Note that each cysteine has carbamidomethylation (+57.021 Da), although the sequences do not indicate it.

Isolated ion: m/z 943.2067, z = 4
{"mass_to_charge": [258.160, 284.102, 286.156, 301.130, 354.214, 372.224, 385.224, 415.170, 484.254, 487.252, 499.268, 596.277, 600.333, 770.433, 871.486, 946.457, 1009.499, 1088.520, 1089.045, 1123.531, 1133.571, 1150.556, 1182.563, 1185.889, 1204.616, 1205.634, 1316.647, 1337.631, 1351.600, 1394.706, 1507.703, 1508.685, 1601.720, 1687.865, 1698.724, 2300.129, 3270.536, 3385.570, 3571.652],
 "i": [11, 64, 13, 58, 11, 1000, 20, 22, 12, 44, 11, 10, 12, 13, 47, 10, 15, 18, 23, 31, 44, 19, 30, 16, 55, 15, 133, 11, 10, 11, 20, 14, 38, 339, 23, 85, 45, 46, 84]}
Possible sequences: {"VVWNNADNAIHTATSGTGASDPNSGKAFDTGLIDPGAK": "highly likely"}
Modified residues: none | Chemical formula: C161H249N47O58 | Precursor mass error: -0.1 ppm | Share of listed intensity explained: 79% | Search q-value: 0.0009 | Protein's organism: Nitrososphaera viennensis
Interpreted peaks: 258.160 -> int VW-CO; 286.156 -> int VW; 301.130 -> int WN; 354.214 -> y4-H2O; 372.224 -> y4; 385.224 -> b3; 415.170 -> int WNN; 487.252 -> y5; 499.268 -> b4; 596.277 -> b5-NH3; 600.333 -> y6; 770.433 -> y8; 871.486 -> y9; 1009.499 -> y21++; 1088.520 -> y23++; 1123.531 -> y24-NH3++; 1133.571 -> y11; 1182.563 -> y25++; 1204.616 -> y12; 1507.703 -> b14; 1687.865 -> y17; 3385.570 -> y35; 3571.652 -> y36

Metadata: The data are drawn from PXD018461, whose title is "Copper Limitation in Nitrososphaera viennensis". Organism of origin: Nitrososphaera viennensis EN76. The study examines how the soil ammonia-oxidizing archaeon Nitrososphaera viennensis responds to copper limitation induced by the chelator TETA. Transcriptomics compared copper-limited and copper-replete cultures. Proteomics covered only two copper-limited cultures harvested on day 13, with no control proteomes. Sample details: strain: EN76; material: cells; treatment: copper limitation (TETA chelator); time: 13 days; extract: TRIzol protein extract. The digestion used trypsin. Tandem mass spectra were obtained on Q Exactive Plus. Fragments with a clear isotope pattern were recalculated as singly charged ions.